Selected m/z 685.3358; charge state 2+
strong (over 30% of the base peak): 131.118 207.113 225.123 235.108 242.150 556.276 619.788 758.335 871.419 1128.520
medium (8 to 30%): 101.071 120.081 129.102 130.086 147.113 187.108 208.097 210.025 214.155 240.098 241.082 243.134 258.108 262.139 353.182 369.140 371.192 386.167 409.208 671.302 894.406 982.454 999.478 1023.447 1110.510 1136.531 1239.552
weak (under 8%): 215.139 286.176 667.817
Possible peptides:
#1 IQEQLSDFFDK (99%)
Modifications: none; Calculated monoisotopic mass: 1368.6561 Da; Mass error: +0.7 ppm; Matched intensity: 71%; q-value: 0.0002; Neutral mass: 1368.657 Da
Fragment ions: 101.071 is Q immonium, 120.081 is F immonium, 129.102 is y1-H2O, 130.086 is y1-NH3, 147.113 is y1, 214.155 is a2, 225.123 is b2-NH3, 240.098 is QE-H2O internal, 242.150 is b2, 258.108 is QE internal, 262.139 is y2, 353.182 is b3-H2O, 371.192 is b3, 386.167 is QEQ internal, 409.208 is y3, 556.276 is y4, 619.788 is y10-H2O²⁺, 671.302 is y5, 758.335 is y6, 871.419 is y7, 982.454 is y8-NH3, 999.478 is y8, 1110.510 is y9-H2O, 1128.520 is y9, 1239.552 is y10-NH3

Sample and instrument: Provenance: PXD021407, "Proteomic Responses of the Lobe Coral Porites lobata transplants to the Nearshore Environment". The sample originates from Porites lobata. The sample: material: coral fragment; extract: host S9 post-mitochondrial protein fraction, tryptic digest. Digest: trypsin. Mass spectrometer Q Exactive, fragmentation HCD.